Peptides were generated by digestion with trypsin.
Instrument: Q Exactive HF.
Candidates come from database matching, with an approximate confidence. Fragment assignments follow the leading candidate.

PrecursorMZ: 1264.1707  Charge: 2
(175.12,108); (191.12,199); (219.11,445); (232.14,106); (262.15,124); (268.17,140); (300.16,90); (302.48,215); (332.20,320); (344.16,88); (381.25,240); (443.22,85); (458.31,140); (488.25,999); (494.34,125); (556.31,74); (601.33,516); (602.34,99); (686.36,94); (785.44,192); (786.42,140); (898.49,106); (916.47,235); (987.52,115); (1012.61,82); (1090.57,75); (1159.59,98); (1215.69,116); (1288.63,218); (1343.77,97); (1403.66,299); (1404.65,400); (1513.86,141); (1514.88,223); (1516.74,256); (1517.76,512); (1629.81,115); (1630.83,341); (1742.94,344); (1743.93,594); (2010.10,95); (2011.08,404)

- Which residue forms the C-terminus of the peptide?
  R (arginine).

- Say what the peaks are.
  175.12 [y1 +R], 488.25 [y4 +PSE], 601.33 [y5 +I], 916.47 [y8 +SLD], 987.52 [y9 +A], 1159.59 [y11 +AT], 1288.63 [y12 +E], 1403.66 [y13 +D], 1516.74 [y14 +L], 1629.81 [y15 +I], 1742.94 [y16 +L], 2010.10 [y19 +PAV], 219.11 [b2 +AF], 332.20 [b3 +L], 686.36 [b7], 898.49 [b9 +VL], 191.12 [a2], 268.17 [int PAV], 300.16 [int LAD], 381.25 [int PAVL], 494.34 [int PAVLI]

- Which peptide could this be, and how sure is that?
  AFLADPAVLILDEATASLDIPSER - 0.99